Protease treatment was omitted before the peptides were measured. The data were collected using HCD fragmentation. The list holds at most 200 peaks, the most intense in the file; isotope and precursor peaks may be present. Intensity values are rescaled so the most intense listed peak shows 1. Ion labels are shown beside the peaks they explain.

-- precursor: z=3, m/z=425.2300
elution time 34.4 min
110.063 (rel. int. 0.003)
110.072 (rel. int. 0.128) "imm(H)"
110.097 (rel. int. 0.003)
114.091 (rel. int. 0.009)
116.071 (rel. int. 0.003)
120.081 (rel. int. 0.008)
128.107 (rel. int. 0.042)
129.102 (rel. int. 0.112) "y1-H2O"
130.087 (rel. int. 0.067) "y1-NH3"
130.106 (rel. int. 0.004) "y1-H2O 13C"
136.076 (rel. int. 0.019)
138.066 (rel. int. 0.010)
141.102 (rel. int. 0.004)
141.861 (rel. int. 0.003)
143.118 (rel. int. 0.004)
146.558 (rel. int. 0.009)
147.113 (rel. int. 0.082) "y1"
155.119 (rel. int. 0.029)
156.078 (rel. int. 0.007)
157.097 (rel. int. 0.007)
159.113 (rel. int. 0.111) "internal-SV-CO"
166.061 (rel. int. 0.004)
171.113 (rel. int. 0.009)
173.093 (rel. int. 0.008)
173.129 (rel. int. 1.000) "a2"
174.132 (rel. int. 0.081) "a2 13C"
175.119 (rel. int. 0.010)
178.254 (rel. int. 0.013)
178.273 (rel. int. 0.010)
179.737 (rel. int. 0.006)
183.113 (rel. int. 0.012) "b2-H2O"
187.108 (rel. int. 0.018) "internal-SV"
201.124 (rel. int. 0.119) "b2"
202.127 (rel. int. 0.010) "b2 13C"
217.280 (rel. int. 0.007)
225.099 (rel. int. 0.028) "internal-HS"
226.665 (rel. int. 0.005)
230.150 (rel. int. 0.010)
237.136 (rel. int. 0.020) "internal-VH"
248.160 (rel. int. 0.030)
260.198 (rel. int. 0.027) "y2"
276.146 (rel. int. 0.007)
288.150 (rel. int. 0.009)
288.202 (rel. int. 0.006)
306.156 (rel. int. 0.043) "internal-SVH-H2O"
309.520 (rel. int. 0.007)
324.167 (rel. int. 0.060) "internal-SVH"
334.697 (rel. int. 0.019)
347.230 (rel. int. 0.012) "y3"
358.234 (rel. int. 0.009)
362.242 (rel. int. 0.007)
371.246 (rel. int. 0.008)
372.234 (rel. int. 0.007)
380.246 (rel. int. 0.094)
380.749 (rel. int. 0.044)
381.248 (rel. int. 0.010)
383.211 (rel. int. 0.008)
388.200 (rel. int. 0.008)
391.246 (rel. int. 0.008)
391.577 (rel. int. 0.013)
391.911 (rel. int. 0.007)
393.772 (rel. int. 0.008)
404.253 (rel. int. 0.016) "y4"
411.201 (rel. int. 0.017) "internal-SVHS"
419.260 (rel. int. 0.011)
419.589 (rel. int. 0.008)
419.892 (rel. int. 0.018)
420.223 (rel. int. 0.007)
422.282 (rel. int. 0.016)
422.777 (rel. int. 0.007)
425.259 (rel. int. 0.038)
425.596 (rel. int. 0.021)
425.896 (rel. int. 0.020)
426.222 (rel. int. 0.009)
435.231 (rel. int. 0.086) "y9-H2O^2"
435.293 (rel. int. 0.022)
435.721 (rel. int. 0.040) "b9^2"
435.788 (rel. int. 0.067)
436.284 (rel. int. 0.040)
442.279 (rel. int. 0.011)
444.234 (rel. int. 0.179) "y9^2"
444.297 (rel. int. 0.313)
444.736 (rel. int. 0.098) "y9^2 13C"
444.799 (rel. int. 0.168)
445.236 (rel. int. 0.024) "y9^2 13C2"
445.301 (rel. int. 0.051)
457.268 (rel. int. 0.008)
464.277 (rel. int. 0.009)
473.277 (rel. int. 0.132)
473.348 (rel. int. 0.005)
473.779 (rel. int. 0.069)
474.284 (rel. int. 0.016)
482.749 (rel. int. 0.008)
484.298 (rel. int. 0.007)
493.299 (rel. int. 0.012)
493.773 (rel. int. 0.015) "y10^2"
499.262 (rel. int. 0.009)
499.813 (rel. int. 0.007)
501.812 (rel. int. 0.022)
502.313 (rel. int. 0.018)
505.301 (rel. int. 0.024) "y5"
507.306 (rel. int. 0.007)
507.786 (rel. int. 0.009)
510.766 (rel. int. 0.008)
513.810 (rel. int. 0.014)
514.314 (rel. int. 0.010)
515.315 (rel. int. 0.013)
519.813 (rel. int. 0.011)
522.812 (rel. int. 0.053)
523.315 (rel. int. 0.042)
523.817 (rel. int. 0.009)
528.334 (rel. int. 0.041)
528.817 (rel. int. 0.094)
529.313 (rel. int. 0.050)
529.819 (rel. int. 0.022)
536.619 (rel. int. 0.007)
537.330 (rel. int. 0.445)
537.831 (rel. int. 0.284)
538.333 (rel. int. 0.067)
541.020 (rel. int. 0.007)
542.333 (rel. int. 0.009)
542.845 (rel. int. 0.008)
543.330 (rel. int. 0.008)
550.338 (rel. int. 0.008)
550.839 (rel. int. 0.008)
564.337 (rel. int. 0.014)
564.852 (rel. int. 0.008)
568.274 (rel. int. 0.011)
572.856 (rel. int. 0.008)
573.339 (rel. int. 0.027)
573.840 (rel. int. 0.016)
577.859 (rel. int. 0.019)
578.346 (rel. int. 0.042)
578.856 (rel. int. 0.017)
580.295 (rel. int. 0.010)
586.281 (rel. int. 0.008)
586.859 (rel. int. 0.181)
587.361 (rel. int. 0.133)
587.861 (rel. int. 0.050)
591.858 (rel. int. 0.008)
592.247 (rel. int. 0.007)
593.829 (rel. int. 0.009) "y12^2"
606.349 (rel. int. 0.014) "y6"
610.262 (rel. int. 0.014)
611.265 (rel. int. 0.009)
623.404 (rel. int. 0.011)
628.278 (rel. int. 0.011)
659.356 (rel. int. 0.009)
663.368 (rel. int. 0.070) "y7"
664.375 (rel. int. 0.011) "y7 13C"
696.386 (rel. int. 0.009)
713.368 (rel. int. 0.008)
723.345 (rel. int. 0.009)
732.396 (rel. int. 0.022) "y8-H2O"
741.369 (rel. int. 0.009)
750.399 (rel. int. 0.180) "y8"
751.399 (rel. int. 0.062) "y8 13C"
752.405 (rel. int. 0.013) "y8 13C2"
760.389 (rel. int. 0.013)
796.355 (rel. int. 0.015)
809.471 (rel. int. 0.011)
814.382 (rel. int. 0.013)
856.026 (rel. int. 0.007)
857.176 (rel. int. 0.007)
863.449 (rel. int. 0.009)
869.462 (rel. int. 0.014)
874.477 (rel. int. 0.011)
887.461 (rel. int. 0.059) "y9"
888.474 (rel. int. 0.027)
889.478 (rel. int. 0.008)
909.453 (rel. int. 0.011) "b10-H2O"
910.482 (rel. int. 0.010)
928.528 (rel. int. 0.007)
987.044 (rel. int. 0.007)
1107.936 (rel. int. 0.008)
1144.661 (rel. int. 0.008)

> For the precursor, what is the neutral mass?
1272.668 Da [(m/z − 1.00728) × 3].

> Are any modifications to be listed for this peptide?
No modifications to list.

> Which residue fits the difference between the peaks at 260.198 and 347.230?
The distance between the peaks is 87.032, which fits the residue mass of serine (S), 87.032.

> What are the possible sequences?
SLSVHSGTTGSLK (99%)

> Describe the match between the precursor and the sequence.
A theoretical m/z of 425.2297 puts the error at +0.6 ppm.